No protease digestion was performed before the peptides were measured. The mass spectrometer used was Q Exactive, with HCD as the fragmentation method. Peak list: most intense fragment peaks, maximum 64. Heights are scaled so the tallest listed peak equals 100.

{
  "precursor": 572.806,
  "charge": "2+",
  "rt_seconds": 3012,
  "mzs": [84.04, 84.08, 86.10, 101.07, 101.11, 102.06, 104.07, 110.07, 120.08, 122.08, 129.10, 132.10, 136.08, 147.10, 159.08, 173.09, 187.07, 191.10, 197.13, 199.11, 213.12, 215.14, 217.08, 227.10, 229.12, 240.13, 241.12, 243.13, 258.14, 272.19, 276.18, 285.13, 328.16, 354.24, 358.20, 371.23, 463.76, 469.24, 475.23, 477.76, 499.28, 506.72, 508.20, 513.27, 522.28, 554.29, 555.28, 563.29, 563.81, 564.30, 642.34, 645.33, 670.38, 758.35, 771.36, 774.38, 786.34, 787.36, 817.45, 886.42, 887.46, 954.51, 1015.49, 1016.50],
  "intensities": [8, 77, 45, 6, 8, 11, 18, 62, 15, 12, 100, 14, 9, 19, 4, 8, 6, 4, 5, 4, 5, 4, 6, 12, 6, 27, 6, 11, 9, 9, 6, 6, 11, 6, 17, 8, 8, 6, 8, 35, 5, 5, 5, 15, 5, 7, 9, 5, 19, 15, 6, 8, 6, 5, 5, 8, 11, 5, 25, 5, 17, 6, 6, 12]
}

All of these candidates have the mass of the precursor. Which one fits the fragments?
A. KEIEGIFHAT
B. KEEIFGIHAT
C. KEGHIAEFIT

Select A (KEIEGIFHAT). The b and y ions that match come to 14 for A, 10 for B and 4 for C.

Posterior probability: 0.99
Assigned peaks:
mz,ion
84.04,E-H2O immonium
84.08,K-NH3 immonium
86.10,L/I immonium
101.11,a1
102.06,y1-H2O
110.07,H immonium
120.08,F immonium
159.08,int(EG-CO)
173.09,y2-H2O
187.07,int(EG)
191.10,y2
215.14,int(EI-CO)
240.13,b2-H2O
241.12,b2-NH3
243.13,int(EI)
258.14,b2
285.13,int(FH)
328.16,y3
371.23,b3
469.24,b8-NH3²⁺
475.23,y4
477.76,b8²⁺
513.27,b9²⁺
645.33,y6
670.38,b6
774.38,y7
817.45,b7
887.46,y8
954.51,b8
1016.50,y9